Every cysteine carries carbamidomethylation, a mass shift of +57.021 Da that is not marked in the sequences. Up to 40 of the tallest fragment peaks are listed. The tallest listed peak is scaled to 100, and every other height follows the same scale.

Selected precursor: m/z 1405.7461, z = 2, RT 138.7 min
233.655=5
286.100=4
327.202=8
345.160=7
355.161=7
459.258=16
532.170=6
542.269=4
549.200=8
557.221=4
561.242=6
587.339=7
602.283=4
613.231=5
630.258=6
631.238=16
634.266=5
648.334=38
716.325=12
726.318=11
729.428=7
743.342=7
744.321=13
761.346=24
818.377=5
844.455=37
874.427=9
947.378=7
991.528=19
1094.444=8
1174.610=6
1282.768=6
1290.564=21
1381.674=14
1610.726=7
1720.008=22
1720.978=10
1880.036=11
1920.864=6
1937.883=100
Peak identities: 459.258 = y4; 729.428 = y7 +AAK; 1282.768 = y13; 1720.008 = y17; 1880.036 = y18 +C; 818.377 = b8
Candidate: MSASQLEALCPQVINAALALAAKPQSK
Posterior probability: 60%
Neutral mass: 2809.478 Da
Further peaks fit a co-eluting peptide: SSEMNVLIPTEGGDFNEFPVPEQFK (2+), giving 549.200 = b5; 648.334 = y5; 844.455 = y7; 991.528 = y8

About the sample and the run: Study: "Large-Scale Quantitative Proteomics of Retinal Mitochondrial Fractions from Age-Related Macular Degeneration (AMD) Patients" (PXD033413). The origin of the sample is Homo sapiens. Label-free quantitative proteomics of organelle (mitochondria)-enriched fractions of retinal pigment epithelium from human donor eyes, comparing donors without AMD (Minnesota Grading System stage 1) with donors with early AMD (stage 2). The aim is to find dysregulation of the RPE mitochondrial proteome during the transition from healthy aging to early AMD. Recorded for this sample: material: retinal pigment epithelium, organelle-enriched fraction; clinical group: early AMD (Minnesota Grading System stage 2). Digested with trypsin. Acquisition instrument: Orbitrap Fusion Lumos.